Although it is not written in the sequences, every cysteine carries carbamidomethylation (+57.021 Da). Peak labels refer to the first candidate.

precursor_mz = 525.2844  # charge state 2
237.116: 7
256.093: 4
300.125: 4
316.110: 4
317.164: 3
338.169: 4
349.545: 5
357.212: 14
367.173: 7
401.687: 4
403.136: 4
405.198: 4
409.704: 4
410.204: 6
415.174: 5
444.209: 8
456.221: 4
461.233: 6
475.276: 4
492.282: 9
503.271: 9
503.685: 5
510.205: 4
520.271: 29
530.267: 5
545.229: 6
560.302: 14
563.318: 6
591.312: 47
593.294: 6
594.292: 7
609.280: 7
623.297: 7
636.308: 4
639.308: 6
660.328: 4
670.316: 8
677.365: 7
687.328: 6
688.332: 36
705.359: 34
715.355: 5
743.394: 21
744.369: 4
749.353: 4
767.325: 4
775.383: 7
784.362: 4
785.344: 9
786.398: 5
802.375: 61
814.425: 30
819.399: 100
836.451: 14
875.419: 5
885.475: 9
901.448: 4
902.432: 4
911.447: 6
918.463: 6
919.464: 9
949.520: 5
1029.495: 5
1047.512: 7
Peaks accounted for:
- b3+, 357.212
- b4+, 520.271
- b5+, 591.312
- b6+, 705.359
- b7+, 819.399
- b7++, 410.204
- b8+, 918.463
- b6-NH3+, 688.332
- b7-NH3+, 802.375
- b7-NH3++, 401.687
- b8-NH3+, 901.448
- a4+, 492.282
- a5+, 563.318
- a6+, 677.365
ID: KDLYANNVL
Est. probability: 0.98
Mods: none
Chemical formula: C47H76N12O15
Error: -1.0 ppm
Matched intensity: 52%
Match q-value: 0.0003
Precursor neutral mass: 1048.554 Da
Residues the ladder does not order: K1-L3

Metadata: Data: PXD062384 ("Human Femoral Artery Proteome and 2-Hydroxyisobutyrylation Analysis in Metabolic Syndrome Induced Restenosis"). The sample is from Homo sapiens. Proteins were subjected to digestion with trypsin. Acquisition instrument: timsTOF Pro. Where isotope peaks gave a fragment's charge, it was converted to its singly charged m/z.